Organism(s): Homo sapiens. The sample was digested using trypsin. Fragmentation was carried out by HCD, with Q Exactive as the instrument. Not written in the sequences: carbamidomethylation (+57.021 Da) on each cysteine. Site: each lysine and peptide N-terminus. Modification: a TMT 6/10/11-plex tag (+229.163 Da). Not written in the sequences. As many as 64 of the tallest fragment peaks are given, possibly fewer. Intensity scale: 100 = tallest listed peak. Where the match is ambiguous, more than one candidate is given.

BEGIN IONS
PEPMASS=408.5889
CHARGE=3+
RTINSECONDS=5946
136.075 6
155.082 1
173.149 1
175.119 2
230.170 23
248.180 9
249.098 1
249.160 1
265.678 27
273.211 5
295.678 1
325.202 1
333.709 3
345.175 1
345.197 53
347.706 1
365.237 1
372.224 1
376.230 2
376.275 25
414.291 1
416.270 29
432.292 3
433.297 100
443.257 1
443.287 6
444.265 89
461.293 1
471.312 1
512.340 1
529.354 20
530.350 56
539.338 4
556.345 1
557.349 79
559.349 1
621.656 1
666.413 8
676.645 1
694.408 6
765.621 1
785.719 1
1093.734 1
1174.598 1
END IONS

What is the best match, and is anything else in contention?
* DVLHPGK, probability 0.99

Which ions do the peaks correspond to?
int PG	155.08
cleaved tag	230.17
y3++	265.68
b1	345.20
b4++	347.71
y1	376.28
a2	416.27
y2	433.30
b2	444.27
y3-H2O	512.34
a3	529.35
y3	530.35
b3-H2O	539.34
b3	557.35
a4	666.41
b4	694.41

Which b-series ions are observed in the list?
b1, b2, b3 and b4.

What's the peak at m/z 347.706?
m/z 347.706 is assigned as b4++, that is, the first 4 residues (DVLH), charge 2+.

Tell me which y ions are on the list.
y1, y2 and y3.

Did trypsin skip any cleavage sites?
No site was missed.